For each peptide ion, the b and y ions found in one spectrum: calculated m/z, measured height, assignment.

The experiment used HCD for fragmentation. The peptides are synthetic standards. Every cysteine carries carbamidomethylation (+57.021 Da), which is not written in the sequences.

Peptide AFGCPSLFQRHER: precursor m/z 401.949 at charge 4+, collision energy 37
175.119 | 779 = y1; 219.113 | 290 = b2; 221.114 | 10 = y3^2+; 276.134 | 160 = b3; 304.162 | 110 = y2
363.194 | 80 = y5^2+; 390.544 | 50 = y9^3+; 436.165 | 50 = b4; 436.728 | 480 = y6^2+; 441.220 | 290 = y3
493.270 | 400 = y7^2+; 536.786 | 549 = y8^2+; 585.312 | 999 = y9^2+; 693.838 | 90 = y11^2+

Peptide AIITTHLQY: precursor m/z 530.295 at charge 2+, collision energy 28
182.081 | 170 = y1; 185.128 | 500 = b2; 298.213 | 60 = b3; 310.140 | 20 = y2; 399.260 | 20 = b4
423.224 | 20 = y3; 438.235 | 70 = y7^2+; 560.283 | 100 = y4; 637.367 | 30 = b6; 661.330 | 150 = y5
750.451 | 60 = b7; 762.378 | 549 = y6; 875.462 | 999 = y7; 878.509 | 110 = b8; 988.546 | 20 = y8

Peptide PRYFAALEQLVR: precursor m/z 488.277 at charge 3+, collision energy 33
175.119 | 290 = y1; 254.161 | 60 = b2; 258.169 | 20 = y4^2+; 274.187 | 210 = y2; 282.650 | 30 = b4^2+
318.169 | 80 = b5^2+; 353.687 | 60 = b6^2+; 379.232 | 10 = y6^2+; 387.271 | 320 = y3; 417.224 | 40 = b3
474.751 | 10 = b8^2+; 515.330 | 669 = y4; 564.293 | 130 = b4; 635.330 | 380 = b5; 644.373 | 789 = y5
706.367 | 999 = b6; 757.457 | 190 = y6; 819.451 | 210 = b7; 828.494 | 60 = y7; 948.494 | 70 = b8
1076.552 | 20 = b9

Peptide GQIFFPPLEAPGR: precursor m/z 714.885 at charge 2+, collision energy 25
186.087 | 190 = b2; 299.171 | 190 = b3; 329.193 | 40 = y3; 400.230 | 40 = y4; 418.735 | 260 = y8^2+
446.240 | 130 = b4; 492.269 | 40 = y9^2+; 529.273 | 20 = y5; 593.308 | 190 = b5; 622.345 | 20 = y11^2+
690.361 | 20 = b6; 739.410 | 70 = y7; 836.462 | 999 = y8; 983.531 | 240 = y9; 1130.599 | 180 = y10
1243.683 | 40 = y11

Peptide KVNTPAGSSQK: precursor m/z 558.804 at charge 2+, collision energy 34
147.113 | 305 = y1; 228.171 | 69 = b2; 275.171 | 28 = y2; 342.214 | 42 = b3; 362.203 | 139 = y3
443.261 | 55 = b4; 506.257 | 180 = y5; 577.294 | 42 = y6; 674.347 | 999 = y7; 775.394 | 236 = y8
889.437 | 790 = y9; 970.495 | 55 = b10; 988.506 | 444 = y10

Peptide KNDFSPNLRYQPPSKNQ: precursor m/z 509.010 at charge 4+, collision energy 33
147.076 | 804 = y1; 195.111 | 61 = y3^2+; 243.145 | 110 = b2; 261.119 | 305 = y2; 287.153 | 110 = y5^2+
296.640 | 85 = b5^2+; 335.680 | 829 = y6^2+; 358.172 | 305 = b3; 389.214 | 195 = y3; 412.544 | 37 = b10^3+
476.246 | 414 = y4; 481.256 | 183 = y12^3+; 487.581 | 37 = b12^3+; 505.241 | 548 = b4; 536.780 | 183 = b9^2+
559.291 | 73 = y9^2+; 573.299 | 999 = y5; 591.641 | 24 = b15^3+; 592.273 | 573 = b5; 615.833 | 122 = y10^2+
618.312 | 341 = b10^2+; 629.655 | 61 = b16^3+; 670.352 | 573 = y6; 672.855 | 134 = y11^2+; 682.341 | 536 = b11^2+
721.381 | 231 = y12^2+; 803.368 | 61 = b7; 822.910 | 24 = b14^2+

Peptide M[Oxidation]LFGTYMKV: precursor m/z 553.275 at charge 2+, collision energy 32
118.086 | 100 = y1; 246.181 | 899 = y2; 261.127 | 569 = b2; 377.222 | 320 = y3; 408.195 | 480 = b3
465.217 | 50 = b4; 540.285 | 230 = y4; 641.333 | 100 = y5; 698.354 | 609 = y6; 729.328 | 60 = b6
845.423 | 999 = y7; 958.507 | 140 = y8

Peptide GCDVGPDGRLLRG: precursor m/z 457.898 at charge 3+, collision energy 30
218.059 | 120 = b2; 333.086 | 140 = b3; 336.219 | 290 = y6^2+; 393.733 | 10 = y7^2+; 442.259 | 110 = y8^2+
458.309 | 50 = y4; 470.770 | 719 = y9^2+; 520.304 | 629 = y10^2+; 577.817 | 999 = y11^2+